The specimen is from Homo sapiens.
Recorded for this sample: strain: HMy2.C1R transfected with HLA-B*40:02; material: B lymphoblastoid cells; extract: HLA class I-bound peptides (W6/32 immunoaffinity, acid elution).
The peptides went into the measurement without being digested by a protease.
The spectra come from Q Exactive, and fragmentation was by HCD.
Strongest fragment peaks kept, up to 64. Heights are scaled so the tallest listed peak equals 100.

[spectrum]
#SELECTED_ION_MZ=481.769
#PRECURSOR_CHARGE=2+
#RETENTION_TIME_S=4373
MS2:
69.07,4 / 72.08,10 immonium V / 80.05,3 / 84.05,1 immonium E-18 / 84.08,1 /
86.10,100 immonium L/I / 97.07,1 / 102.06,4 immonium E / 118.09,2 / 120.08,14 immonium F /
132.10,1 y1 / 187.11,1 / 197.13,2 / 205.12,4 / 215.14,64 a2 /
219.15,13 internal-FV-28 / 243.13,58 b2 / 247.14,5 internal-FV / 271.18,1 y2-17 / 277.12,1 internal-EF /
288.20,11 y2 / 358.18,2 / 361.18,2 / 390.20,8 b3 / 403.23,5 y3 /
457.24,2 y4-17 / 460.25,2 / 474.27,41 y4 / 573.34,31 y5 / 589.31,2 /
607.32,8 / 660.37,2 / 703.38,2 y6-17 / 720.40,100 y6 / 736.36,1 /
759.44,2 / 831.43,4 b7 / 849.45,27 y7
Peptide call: IEFVADRL, 99%
Calculated mass: 961.5233 Da
Backbone bonds with an ion: 7 of 7
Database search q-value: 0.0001
Neutral mass: 961.523 Da
Order not shown by the fragments: none